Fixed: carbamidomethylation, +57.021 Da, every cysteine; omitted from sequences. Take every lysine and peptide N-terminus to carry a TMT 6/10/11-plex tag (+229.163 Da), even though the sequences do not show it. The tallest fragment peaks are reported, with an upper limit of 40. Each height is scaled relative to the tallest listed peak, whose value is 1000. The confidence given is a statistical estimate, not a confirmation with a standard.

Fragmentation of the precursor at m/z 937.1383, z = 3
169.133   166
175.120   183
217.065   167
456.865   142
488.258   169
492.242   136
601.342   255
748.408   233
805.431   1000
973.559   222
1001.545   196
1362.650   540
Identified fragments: y1+ at 175.120 | y11+ at 1362.650 | b2+ at 488.258 | b3+ at 601.342 | b4+ at 748.408 | b5+ at 805.431 | b7+ at 1001.545 | a7+ at 973.559
Best match: EEIFGPVM[+15.9949]SVLPFDTEEEVLQR
Reliability: probable, 90%
PTMs: oxidation on M8
Calculated monoisotopic mass: 2808.4095 Da
Precursor error: -5.8 ppm
Neutral mass: 2808.393 Da

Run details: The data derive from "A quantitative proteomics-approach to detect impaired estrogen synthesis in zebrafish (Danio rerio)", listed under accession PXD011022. Organism(s): Danio rerio. Digest: trypsin. The instrument was Q Exactive.